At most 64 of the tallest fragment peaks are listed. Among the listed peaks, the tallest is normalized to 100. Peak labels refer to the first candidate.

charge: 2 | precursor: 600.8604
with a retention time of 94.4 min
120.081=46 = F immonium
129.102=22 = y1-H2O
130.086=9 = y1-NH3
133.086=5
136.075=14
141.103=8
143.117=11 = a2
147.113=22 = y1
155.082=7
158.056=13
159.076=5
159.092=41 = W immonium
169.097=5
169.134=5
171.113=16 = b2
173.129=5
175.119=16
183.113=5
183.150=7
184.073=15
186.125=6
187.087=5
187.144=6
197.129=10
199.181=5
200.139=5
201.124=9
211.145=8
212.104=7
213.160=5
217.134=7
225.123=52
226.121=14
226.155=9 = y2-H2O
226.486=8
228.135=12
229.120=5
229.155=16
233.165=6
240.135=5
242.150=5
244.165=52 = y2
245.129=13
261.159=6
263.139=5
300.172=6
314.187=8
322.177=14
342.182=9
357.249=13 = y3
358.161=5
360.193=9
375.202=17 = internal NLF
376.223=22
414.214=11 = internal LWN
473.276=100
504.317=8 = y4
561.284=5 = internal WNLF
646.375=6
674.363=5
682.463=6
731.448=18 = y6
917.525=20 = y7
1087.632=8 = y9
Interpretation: LGLWNLFLPK
Confidence: very strong
Next best: none
Modifications: none
Formula: C61H93N13O12
Theoretical neutral mass: 1199.7067 Da
Mass error: -0.3 ppm
Matched intensity: 39%
Precursor neutral mass: 1199.706 Da

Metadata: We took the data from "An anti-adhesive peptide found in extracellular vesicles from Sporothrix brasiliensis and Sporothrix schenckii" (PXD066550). The sample originates from Sporothrix sp. Digested with trypsin. These are HCD spectra acquired on Orbitrap Exploris 480.